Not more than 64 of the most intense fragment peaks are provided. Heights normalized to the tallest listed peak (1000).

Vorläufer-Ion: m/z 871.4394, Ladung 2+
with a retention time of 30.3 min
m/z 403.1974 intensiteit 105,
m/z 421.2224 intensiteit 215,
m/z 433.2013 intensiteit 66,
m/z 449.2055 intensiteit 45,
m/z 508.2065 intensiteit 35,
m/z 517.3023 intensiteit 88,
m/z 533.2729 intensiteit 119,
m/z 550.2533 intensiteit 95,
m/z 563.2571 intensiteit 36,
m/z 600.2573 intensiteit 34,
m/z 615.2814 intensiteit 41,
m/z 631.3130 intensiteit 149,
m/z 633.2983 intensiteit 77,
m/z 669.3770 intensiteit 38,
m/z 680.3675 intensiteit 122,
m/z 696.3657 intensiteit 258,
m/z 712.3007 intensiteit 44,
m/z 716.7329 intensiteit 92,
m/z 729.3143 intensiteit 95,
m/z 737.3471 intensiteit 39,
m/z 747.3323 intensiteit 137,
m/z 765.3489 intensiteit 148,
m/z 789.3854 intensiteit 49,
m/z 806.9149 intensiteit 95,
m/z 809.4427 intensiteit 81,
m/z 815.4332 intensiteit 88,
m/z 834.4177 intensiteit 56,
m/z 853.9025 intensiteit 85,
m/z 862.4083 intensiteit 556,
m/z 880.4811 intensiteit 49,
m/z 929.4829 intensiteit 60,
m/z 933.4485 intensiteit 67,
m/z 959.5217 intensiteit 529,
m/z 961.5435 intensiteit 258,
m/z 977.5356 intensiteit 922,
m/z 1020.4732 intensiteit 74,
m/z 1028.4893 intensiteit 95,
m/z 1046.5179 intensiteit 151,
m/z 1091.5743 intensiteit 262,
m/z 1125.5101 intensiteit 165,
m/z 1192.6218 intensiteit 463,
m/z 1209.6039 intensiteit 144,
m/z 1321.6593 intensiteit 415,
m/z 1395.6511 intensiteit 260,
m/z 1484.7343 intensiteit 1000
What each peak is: no assignments
Proposed peptide: no confident match
Neutral mass: 1740.864 Da

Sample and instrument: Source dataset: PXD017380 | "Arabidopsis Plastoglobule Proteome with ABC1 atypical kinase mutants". The sample was obtained from Arabidopsis thaliana. Sample conditions: strain: Col-0; time: 2.5 weeks growth; medium: soil, 16 hour photoperiod. For digestion, trypsin was used. Instrument = Q Exactive.